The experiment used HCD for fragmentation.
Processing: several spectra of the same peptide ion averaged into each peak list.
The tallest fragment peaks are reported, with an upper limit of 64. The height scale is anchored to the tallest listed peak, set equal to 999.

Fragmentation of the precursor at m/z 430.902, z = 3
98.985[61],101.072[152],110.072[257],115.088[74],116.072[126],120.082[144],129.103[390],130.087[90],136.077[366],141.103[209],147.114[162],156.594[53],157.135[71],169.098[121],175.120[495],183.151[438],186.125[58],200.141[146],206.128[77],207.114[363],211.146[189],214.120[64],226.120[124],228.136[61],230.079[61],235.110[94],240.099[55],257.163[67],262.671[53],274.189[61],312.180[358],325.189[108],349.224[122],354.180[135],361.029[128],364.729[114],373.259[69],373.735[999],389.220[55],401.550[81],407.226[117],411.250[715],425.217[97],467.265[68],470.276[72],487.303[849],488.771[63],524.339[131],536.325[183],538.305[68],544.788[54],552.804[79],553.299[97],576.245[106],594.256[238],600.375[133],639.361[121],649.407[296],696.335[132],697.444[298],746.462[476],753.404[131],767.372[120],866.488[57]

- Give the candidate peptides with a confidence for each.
  APQQINDIVHR (0.99)

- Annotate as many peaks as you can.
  {"y1": 175.120, "y2": 312.180, "y2(2+)": 156.594, "y3": 411.250, "y3(2+)": 206.128, "y4": 524.339, "y4(2+)": 262.671, "y5": 639.361, "y6": 753.404, "y7": 866.488, "y10(3+)": 407.226, "b2": 169.098, "b4": 425.217, "b5": 538.305, "b7": 767.372, "y8-18(2+)": 488.771, "y9-18(2+)": 552.804, "y9-17(2+)": 553.299, "a2": 141.103, "internal PQQ": 354.180, "internal PQQI": 467.265, "internal PQQIND": 696.335, "Q immonium": 101.072, "H immonium": 110.072}